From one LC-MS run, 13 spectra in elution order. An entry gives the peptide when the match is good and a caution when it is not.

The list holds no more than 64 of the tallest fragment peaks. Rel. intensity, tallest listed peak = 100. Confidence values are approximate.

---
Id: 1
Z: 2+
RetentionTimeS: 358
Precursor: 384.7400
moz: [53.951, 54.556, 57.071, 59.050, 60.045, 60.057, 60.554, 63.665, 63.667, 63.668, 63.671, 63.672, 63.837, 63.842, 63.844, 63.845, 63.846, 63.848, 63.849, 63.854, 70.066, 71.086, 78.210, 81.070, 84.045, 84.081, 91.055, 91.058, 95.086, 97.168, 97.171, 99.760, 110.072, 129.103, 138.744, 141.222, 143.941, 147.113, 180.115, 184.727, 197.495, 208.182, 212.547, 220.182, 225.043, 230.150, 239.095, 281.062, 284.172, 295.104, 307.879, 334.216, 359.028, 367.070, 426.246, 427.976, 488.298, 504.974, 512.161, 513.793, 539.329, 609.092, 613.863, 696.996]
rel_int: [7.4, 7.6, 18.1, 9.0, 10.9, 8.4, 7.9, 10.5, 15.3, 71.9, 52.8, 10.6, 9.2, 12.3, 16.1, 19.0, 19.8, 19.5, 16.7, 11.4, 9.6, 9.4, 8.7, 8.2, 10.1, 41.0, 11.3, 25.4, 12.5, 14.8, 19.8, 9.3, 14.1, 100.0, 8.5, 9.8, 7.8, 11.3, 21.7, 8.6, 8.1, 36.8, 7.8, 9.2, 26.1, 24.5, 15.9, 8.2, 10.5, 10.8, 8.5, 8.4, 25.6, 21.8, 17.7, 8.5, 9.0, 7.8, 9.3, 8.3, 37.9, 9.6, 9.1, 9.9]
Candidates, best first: {"TKIAAHK": 0.90}
Molecular formula: C34H61N11O9
Bond coverage: 5 of 6
Matched peaks: imm. K-NH3 (84.081) | imm. H (110.072) | y1-H2O (129.103) | y1 (147.113) | b2 (230.150) | y2 (284.172) | y6^2 (334.216) | y4 (426.246) | y5 (539.329)

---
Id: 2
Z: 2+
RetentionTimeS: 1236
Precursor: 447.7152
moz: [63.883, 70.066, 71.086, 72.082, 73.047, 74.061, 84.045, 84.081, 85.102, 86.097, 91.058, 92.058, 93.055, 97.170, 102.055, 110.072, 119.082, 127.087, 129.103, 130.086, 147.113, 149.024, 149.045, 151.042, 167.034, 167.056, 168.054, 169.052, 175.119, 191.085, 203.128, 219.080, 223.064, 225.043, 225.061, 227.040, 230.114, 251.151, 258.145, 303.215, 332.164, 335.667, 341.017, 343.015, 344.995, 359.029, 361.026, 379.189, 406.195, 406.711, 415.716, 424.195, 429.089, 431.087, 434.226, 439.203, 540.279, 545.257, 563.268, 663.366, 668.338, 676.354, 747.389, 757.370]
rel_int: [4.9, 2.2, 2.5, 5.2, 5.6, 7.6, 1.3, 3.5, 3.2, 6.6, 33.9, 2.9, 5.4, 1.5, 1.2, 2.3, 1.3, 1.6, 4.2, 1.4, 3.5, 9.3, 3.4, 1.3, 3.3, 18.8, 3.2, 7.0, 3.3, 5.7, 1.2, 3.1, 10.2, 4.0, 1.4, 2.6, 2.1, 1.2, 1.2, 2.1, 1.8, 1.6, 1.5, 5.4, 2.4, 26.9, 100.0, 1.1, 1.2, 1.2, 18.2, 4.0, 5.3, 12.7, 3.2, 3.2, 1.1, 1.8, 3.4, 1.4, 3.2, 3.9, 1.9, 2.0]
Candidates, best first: {"M[Oxidation]ALEGTEK": 0.90}
Molecular formula: C36H63N9O15S
Bond coverage: 5 of 7
Matched peaks: imm. T (74.061) | imm. E-H2O (84.045) | imm. K-NH3 (84.081) | imm. L/I (86.097) | imm. E (102.055) | y1-H2O (129.103) | y1-NH3 (130.086) | y1 (147.113) | a2 (191.085) | b2 (219.080) | y2-H2O (258.145) | b3 (332.164) | parent-CH4SO^2 (415.716) | y4 (434.226) | parent-NH3^2 (439.203) | y5-H2O (545.257) | y5 (563.268) | y6 (676.354) | y7 (747.389)

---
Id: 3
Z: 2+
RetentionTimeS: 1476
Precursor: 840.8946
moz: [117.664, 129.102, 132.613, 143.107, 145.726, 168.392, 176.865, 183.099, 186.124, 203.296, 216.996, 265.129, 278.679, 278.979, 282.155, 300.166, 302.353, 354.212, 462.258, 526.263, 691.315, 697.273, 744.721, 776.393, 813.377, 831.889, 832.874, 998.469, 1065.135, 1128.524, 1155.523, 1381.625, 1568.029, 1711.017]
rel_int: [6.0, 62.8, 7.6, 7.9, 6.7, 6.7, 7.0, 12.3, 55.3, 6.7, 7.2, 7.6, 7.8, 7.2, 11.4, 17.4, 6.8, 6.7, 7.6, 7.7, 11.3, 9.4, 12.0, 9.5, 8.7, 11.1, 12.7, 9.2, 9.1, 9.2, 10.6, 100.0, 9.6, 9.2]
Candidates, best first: {"GGGKPESAQASGTNYEK": 0.60}
Matched peaks: y1-H2O (129.102) | b4-H2O (282.155) | b4 (300.166) | b6 (526.263) | y13^2 (691.315) | parent-H2O^2 (831.889) | b13 (1128.524) | y11 (1155.523) | y13 (1381.625)

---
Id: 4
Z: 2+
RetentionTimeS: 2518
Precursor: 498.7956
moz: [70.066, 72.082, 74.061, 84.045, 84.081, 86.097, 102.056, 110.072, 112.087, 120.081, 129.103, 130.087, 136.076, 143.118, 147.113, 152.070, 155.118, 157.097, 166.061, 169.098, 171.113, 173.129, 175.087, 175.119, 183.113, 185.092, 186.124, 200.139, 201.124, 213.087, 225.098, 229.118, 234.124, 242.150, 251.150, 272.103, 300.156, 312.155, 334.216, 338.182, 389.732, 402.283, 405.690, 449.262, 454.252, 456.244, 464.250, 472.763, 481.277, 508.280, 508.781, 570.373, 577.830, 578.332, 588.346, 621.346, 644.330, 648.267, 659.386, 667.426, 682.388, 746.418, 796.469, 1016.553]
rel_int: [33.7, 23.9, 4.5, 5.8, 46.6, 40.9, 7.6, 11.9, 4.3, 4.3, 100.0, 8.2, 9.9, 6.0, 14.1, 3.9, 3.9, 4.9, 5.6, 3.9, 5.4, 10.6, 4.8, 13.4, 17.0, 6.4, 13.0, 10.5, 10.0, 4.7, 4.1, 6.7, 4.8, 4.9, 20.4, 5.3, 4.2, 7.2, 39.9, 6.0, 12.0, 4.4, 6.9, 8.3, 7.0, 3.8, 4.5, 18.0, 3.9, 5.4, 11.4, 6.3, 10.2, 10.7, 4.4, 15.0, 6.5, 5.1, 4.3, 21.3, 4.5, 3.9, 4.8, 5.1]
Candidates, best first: {"VTEPPKGLR": 0.98}
Molecular formula: C44H77N13O13
Bond coverage: 5 of 8
Matched peaks: imm. P (70.066) | imm. V (72.082) | imm. T (74.061) | imm. E-H2O (84.045) | imm. K-NH3 (84.081) | imm. L/I (86.097) | imm. E (102.056) | imm. R-NH3 (112.087) | a2 (173.129) | y1 (175.119) | b2-H2O (183.113) | b2 (201.124) | b3-H2O (312.155) | y6^2 (334.216) | y7-H2O^2 (389.732) | y8^2 (449.262) | y5 (570.373) | y6 (667.426) | y7 (796.469)

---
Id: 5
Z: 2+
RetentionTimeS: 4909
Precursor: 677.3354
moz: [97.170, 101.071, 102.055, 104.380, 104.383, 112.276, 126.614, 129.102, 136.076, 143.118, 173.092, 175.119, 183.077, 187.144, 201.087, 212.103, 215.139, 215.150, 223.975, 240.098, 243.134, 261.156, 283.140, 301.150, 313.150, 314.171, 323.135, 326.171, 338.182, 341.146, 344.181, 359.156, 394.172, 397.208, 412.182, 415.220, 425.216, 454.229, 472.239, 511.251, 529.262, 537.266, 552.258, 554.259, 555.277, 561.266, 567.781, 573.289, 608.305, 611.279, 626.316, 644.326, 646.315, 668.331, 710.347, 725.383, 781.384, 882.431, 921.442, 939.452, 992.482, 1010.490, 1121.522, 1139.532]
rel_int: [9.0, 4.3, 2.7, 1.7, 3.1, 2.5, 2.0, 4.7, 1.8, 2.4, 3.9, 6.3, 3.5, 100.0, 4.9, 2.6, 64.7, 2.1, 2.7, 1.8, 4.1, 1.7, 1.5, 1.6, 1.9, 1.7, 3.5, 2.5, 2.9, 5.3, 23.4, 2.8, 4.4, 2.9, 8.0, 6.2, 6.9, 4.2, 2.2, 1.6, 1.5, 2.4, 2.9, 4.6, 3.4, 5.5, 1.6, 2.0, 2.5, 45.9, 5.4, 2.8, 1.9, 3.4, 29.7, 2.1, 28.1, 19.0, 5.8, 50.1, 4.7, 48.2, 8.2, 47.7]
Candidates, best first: {"TLEAGTAVGESYR": 0.99}
Molecular formula: C57H92N16O22
Bond coverage: 11 of 12
Matched peaks: imm. E (102.055) | imm. Y (136.076) | int(TA) (173.092) | y1 (175.119) | int(EA-H2O) (183.077) | a2 (187.144) | int(EA) (201.087) | b2 (215.139) | int(LE) (243.134) | int(AGTA) (301.150) | int(LEA) (314.171) | b3-H2O (326.171) | y2 (338.182) | b3 (344.181) | int(EAGT) (359.156) | b4-H2O (397.208) | b4 (415.220) | y3 (425.216) | b5-H2O (454.229) | b5 (472.239) | y4 (554.259) | b6-H2O (555.277) | y11-H2O^2 (561.266) | b6 (573.289) | y5 (611.279) | b7-H2O (626.316) | b7 (644.326) | parent-H2O^2 (668.331) | y6 (710.347) | b8-H2O (725.383) | y7 (781.384) | y8 (882.431) | y9-H2O (921.442) | y9 (939.452) | y10-H2O (992.482) | y10 (1010.490) | y11-H2O (1121.522) | y11 (1139.532)

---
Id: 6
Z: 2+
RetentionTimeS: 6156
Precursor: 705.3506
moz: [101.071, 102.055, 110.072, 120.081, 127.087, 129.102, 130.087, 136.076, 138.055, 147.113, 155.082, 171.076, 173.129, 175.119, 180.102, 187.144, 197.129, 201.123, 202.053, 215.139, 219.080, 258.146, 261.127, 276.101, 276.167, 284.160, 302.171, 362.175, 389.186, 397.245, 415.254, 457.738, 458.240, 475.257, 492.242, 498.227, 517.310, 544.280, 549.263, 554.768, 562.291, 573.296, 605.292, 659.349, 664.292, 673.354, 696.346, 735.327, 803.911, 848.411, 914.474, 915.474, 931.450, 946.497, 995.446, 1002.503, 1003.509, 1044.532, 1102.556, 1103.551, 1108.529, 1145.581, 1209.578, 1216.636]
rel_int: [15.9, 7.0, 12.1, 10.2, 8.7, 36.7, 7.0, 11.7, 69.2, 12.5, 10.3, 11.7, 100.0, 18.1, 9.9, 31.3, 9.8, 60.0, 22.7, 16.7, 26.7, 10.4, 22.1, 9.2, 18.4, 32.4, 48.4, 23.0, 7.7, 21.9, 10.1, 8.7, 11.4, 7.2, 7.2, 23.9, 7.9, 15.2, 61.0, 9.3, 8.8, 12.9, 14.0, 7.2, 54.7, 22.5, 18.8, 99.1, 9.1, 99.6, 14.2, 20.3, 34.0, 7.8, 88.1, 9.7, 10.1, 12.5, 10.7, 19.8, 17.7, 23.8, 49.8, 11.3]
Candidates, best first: {"TVTLM[Oxidation]LADGSETR": 0.99}
Molecular formula: C57H100N16O23S
Bond coverage: 10 of 12
Matched peaks: imm. E (102.055) | a2 (173.129) | y1 (175.119) | int(TL-CO) (187.144) | int(TL-H2O) (197.129) | b2 (201.123) | int(TL) (215.139) | int(LM[Oxidation]) (261.127) | y2 (276.167) | b3-H2O (284.160) | b3 (302.171) | int(TLM[Oxidation]) (362.175) | b4-H2O (397.245) | b4 (415.254) | int(TLM[Oxidation]L) (475.257) | y4 (492.242) | y9^2 (498.227) | b5-H2O (544.280) | y5 (549.263) | y10^2 (554.768) | b5 (562.291) | y11-CH4SO^2 (573.296) | y11^2 (605.292) | y6 (664.292) | parent-CH4SO^2 (673.354) | parent-H2O^2 (696.346) | y7 (735.327) | y8 (848.411) | y9-CH4SO (931.450) | y9 (995.446) | y10-CH4SO (1044.532) | y10 (1108.529) | y11-CH4SO (1145.581) | y11 (1209.578)

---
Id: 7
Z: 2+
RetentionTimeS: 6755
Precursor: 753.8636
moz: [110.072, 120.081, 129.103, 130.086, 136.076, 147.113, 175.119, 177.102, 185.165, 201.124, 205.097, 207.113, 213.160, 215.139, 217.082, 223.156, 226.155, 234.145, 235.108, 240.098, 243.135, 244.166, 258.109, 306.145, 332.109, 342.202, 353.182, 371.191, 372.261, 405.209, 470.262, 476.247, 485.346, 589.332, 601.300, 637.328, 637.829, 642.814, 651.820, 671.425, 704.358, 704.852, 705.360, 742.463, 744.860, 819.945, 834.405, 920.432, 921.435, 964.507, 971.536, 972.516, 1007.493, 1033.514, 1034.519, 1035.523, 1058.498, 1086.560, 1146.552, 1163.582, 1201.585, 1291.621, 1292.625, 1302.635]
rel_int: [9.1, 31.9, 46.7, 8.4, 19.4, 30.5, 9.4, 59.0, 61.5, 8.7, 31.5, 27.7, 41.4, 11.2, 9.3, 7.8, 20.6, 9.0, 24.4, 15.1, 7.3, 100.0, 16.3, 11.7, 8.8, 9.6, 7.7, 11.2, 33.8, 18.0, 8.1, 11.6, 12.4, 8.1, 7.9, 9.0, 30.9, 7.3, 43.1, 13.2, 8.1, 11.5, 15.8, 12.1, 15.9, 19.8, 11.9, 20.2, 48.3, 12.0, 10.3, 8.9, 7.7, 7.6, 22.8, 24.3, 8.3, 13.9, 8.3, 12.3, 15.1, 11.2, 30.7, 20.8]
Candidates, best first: {"GFTDDNDAWLKPK": 0.99}
Molecular formula: C68H99N17O22
Bond coverage: 10 of 12
Matched peaks: imm. F (120.081) | y1-H2O (129.103) | y1-NH3 (130.086) | y1 (147.113) | a2 (177.102) | b2 (205.097) | y2-H2O (226.155) | y2 (244.166) | b3 (306.145) | int(TDD) (332.109) | y3 (372.261) | y4 (485.346) | y10^2 (601.300) | y11-H2O^2 (642.814) | y11^2 (651.820) | y5 (671.425) | y6 (742.463) | parent-H2O^2 (744.860) | y8 (971.536) | y9 (1086.560) | y10 (1201.585) | y11 (1302.635)

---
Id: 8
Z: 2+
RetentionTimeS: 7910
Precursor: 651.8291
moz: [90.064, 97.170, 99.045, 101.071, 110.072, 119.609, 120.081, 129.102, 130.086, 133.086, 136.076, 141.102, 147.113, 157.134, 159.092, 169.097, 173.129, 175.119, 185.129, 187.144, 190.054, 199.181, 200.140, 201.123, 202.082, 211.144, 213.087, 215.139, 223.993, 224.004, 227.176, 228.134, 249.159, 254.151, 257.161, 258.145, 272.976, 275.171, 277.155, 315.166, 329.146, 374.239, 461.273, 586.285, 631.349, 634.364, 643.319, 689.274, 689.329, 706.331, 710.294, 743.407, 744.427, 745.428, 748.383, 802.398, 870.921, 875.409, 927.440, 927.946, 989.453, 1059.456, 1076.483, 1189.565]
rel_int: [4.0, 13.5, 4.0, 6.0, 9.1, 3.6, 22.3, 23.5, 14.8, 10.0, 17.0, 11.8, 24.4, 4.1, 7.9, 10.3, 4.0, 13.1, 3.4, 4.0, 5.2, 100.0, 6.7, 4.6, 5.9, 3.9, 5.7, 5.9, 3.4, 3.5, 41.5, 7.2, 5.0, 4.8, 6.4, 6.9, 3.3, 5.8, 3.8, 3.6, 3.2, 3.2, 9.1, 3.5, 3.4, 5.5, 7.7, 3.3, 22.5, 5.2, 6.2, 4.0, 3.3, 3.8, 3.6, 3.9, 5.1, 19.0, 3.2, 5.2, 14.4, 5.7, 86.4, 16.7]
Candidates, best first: {"ILSNWC[Nethylmaleimide]SVQK": 0.99}
Molecular formula: C58H91N15O17S
Bond coverage: 9 of 9
Matched peaks: imm. Q (101.071) | y1-H2O (129.102) | y1-NH3 (130.086) | y1 (147.113) | imm. W (159.092) | int(LS-CO) (173.129) | a2 (199.181) | int(VQ-CO) (200.140) | int(LS) (201.123) | int(SN) (202.082) | b2 (227.176) | int(VQ) (228.134) | y2-H2O (257.161) | y2-NH3 (258.145) | y2 (275.171) | int(LSN) (315.166) | y3 (374.239) | y4 (461.273) | y9-H2O^2 (586.285) | parent-NH3^2 (643.319) | y5 (689.329) | y6 (875.409) | y7 (989.453) | y8-NH3 (1059.456) | y8 (1076.483) | y9 (1189.565)

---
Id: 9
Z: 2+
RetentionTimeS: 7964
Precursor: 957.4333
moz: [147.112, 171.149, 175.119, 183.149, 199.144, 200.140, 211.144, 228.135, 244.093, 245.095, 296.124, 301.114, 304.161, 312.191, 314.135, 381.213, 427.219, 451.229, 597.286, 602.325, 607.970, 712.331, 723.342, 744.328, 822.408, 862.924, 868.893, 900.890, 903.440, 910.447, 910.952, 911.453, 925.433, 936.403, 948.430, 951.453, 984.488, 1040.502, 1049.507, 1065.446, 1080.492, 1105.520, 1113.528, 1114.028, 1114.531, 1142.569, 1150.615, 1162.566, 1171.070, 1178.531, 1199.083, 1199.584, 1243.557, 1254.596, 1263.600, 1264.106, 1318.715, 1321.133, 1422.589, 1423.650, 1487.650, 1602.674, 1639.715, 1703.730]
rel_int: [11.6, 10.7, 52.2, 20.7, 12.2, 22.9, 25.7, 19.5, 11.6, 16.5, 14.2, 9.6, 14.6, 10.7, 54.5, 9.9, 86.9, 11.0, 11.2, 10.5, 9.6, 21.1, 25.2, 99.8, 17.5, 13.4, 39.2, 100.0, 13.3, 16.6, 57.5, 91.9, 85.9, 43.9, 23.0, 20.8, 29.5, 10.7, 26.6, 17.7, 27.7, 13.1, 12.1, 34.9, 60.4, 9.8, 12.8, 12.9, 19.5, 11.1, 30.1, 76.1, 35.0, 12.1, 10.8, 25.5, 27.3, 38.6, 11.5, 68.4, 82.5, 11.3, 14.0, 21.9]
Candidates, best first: {"IPTDPM[Oxidation]YEEVNSAFER": 0.99}
Molecular formula: C83H124N20O30S
Bond coverage: 12 of 15
Matched peaks: y1 (175.119) | a2 (183.149) | b2 (211.144) | int(PTD-H2O) (296.124) | y2 (304.161) | b3 (312.191) | int(PTD) (314.135) | b4 (427.219) | y3 (451.229) | y12-CH4SO^2 (712.331) | y6 (723.342) | y12^2 (744.328) | y7 (822.408) | y15-CH4SO^2 (868.893) | y15^2 (900.890) | parent-CH4SO^2 (925.433) | parent-H2O^2 (948.430) | y8 (951.453) | y9 (1080.492) | y10 (1243.557) | y12-CH4SO (1423.650) | y12 (1487.650) | y13 (1602.674) | y14-CH4SO (1639.715) | y14 (1703.730)

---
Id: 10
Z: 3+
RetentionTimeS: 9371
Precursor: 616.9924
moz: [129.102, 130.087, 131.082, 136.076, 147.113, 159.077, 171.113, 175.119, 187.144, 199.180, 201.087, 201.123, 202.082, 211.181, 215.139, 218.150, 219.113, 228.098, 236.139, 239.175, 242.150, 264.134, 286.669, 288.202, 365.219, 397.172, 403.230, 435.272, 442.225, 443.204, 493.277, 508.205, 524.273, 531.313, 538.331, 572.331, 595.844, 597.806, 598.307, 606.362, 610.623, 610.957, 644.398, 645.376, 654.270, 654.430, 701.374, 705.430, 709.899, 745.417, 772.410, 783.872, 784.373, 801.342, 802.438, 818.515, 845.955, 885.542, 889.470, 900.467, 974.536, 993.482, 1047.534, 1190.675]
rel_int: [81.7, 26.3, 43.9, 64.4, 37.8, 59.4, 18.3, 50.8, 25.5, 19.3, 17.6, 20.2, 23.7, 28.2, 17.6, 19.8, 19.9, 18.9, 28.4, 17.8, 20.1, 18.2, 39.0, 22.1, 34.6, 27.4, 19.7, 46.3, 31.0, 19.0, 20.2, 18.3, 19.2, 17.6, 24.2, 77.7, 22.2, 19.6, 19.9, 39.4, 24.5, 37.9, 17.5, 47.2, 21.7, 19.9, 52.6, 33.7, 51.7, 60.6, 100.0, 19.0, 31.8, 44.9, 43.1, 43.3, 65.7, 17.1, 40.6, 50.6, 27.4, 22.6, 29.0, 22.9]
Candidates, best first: {"ASSNAEVDEKLVLQFAK": 0.99}
Molecular formula: C81H133N21O28
Bond coverage: 15 of 16
Matched peaks: y1-H2O (129.102) | y1-NH3 (130.087) | a2 (131.082) | y1 (147.113) | b2 (159.077) | y2-NH3 (201.123) | y2 (218.150) | b3-H2O (228.098) | y3 (365.219) | y4 (493.277) | y9^2 (538.331) | y10^2 (595.844) | y5 (606.362) | y11^2 (645.376) | y6 (705.430) | y12^2 (709.899) | y13^2 (745.417) | y14^2 (802.438) | y7 (818.515) | y15^2 (845.955) | y16^2 (889.470) | y10 (1190.675)

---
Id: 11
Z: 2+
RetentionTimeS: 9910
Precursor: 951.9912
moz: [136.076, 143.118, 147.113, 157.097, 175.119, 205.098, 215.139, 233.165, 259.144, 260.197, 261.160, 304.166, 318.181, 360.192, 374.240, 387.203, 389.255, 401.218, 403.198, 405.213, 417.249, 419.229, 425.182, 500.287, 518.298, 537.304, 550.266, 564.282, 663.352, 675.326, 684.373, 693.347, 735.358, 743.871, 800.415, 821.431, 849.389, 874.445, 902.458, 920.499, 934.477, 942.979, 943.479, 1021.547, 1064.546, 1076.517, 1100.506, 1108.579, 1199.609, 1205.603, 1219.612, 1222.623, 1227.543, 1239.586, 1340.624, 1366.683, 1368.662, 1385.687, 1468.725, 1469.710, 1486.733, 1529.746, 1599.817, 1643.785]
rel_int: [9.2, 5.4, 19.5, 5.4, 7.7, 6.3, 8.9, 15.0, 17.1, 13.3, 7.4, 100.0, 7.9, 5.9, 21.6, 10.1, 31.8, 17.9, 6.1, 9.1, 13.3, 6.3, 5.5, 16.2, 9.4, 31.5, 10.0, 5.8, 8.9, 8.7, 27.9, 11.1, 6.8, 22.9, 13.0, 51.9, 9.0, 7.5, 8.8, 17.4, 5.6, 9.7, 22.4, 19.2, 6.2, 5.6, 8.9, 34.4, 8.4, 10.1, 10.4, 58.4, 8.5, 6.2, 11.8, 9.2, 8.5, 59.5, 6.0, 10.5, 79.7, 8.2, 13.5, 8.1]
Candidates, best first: {"VGFITYNSTVHFYNIK": 0.99}
Molecular formula: C91H131N21O24
Bond coverage: 15 of 15
Matched peaks: imm. Y (136.076) | y1 (147.113) | b2 (157.097) | int(GF) (205.098) | int(IT) (215.139) | int(FI-CO) (233.165) | y2 (260.197) | int(FI) (261.160) | b3 (304.166) | int(GFI) (318.181) | y3 (374.240) | a4 (389.255) | b4 (417.249) | int(GFIT) (419.229) | int(FYN) (425.182) | b5-H2O (500.287) | b5 (518.298) | y4 (537.304) | b6-H2O (663.352) | b12-NH3^2 (675.326) | y5 (684.373) | y11^2 (693.347) | y12-NH3^2 (735.358) | y12^2 (743.871) | y13^2 (800.415) | y6 (821.431) | y15^2 (902.458) | y7 (920.499) | parent-H2O^2 (942.979) | parent-NH3^2 (943.479) | y8 (1021.547) | b10-H2O (1064.546) | y9 (1108.579) | y10-NH3 (1205.603) | b11 (1219.612) | y10 (1222.623) | b12 (1366.683) | y11-NH3 (1368.662) | y11 (1385.687) | y12-H2O (1468.725) | y12-NH3 (1469.710) | y12 (1486.733) | b13 (1529.746) | y13 (1599.817) | b14 (1643.785)

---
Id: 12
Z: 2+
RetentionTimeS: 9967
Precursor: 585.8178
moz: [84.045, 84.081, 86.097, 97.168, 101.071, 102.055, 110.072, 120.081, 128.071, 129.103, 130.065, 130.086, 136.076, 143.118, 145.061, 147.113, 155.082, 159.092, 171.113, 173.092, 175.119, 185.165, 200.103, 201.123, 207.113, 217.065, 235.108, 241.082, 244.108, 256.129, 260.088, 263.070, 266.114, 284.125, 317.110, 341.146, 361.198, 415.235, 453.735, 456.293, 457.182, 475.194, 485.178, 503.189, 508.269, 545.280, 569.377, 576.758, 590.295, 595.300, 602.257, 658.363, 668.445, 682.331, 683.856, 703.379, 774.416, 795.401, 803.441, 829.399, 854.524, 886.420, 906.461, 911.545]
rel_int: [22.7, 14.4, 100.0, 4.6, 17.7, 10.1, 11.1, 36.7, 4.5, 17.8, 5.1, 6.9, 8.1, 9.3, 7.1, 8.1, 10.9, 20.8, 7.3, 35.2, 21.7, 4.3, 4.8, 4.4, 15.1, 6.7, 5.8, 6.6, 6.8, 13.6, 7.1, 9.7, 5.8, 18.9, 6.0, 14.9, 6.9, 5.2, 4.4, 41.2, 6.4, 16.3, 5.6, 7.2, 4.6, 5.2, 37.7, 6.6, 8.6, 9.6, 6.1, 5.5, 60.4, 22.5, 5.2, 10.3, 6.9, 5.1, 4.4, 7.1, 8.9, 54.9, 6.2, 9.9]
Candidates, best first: {"SGDGWVLPALR": 0.99}
Molecular formula: C53H83N15O15
Bond coverage: 7 of 10
Matched peaks: imm. L/I (86.097) | b2 (145.061) | imm. W (159.092) | y1 (175.119) | b3 (260.088) | b4 (317.110) | y4 (456.293) | a5 (475.194) | b5-H2O (485.178) | b5 (503.189) | y5 (569.377) | b6 (602.257) | y6 (668.445) | y7 (854.524) | y8 (911.545)

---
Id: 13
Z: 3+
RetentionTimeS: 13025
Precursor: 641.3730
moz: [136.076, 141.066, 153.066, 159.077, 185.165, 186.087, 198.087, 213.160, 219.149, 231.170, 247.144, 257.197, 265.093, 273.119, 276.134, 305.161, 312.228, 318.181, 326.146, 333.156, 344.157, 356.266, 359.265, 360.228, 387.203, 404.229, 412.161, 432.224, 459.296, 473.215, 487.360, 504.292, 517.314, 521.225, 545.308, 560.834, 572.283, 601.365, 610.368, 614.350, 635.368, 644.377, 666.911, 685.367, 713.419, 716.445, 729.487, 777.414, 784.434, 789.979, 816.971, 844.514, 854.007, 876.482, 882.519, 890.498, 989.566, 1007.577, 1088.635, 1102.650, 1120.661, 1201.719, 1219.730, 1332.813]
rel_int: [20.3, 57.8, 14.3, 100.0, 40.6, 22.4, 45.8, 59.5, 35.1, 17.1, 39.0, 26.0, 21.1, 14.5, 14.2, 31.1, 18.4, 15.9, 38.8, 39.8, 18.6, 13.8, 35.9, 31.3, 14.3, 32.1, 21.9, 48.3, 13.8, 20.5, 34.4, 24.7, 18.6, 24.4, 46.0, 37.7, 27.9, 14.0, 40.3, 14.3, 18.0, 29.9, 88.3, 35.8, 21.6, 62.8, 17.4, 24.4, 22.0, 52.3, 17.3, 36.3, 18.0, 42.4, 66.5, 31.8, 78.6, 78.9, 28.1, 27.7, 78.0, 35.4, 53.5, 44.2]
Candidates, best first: {"GTGGAFVLVLYDEIKKVL": 0.99}
Molecular formula: C91H148N20O25
Bond coverage: 14 of 17
Matched peaks: imm. Y (136.076) | b2-H2O (141.066) | b2 (159.077) | int(GGA) (186.087) | b3-H2O (198.087) | y2-H2O (213.160) | int(FV-CO) (219.149) | y2 (231.170) | int(FV) (247.144) | int(KK) (257.197) | b4 (273.119) | int(GAF) (276.134) | int(VLV) (312.228) | int(AFV) (318.181) | b5-H2O (326.146) | int(GGAF) (333.156) | b5 (344.157) | int(KKV) (356.266) | y3 (359.265) | int(FVL) (360.228) | int(FVLV) (459.296) | b6-H2O (473.215) | y4 (487.360) | y8^2 (504.292) | int(LYDE) (521.225) | y9^2 (560.834) | b7-H2O (572.283) | y10-H2O^2 (601.365) | y10^2 (610.368) | parent-H2O^3 (635.368) | y11^2 (666.911) | b8-H2O (685.367) | y12^2 (716.445) | y6 (729.487) | b9-H2O (784.434) | y13^2 (789.979) | y7 (844.514) | y15^2 (854.007) | y16^2 (882.519) | y8-H2O (989.566) | y8 (1007.577) | y9-H2O (1102.650) | y9 (1120.661) | y10-H2O (1201.719) | y10 (1219.730) | y11 (1332.813)

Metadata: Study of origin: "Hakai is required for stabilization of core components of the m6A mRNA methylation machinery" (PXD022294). Biological source: Drosophila melanogaster. Sample details: strain: S2R+; material: cells; genotype: control knockdown (lacZ dsRNA). Proteolytic enzyme: trypsin. Spectra were recorded on Q Exactive Plus using HCD fragmentation.